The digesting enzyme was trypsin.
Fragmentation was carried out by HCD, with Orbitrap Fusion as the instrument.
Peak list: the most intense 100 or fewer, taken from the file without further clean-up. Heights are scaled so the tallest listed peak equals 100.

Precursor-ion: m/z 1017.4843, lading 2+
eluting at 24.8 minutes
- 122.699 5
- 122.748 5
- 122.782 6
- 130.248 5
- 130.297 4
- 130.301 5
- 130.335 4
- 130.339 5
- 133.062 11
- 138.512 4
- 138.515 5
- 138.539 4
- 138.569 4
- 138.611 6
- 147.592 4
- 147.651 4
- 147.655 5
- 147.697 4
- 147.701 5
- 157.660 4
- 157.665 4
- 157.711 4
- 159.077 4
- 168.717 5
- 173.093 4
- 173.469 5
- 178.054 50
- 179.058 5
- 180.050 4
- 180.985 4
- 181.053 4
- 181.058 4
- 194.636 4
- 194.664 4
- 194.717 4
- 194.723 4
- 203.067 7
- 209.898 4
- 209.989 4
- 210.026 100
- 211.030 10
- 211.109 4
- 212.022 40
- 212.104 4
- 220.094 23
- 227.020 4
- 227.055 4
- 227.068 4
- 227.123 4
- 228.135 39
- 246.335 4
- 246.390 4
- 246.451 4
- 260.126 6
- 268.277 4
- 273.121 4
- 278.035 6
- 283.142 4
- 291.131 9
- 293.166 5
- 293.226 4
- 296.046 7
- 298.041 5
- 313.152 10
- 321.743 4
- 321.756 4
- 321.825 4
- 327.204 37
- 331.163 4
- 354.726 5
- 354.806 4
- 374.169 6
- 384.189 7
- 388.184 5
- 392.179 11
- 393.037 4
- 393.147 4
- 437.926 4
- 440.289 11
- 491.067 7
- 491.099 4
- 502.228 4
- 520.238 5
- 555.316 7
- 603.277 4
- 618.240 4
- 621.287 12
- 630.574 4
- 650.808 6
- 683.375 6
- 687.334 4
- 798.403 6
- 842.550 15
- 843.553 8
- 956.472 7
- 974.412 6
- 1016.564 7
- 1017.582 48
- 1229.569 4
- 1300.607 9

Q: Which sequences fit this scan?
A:
- VQVIDQDSATGDALTGATASN 99%

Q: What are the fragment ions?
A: 228.14 -> b2, 327.20 -> b3, 220.09 -> y2, 621.29 -> y7, 133.06 -> y1, 440.29 -> b4, 392.18 -> y4, 1300.61 -> b13, 291.13 -> y3, 203.07 -> y2-NH3, 555.32 -> b5, 956.47 -> b9, 683.38 -> b6, 374.17 -> y4-H2O, 260.13 -> int. SAT, 798.40 -> b7, 520.24 -> y6, 273.12 -> y3-H2O, 603.28 -> y7-H2O, 1229.57 -> b12, 502.23 -> y6-H2O, 331.16 -> int. TGAT, 211.11 -> b2-NH3

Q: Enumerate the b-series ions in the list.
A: b2, b3, b4, b5, b6, b7, b9, b12 and b13.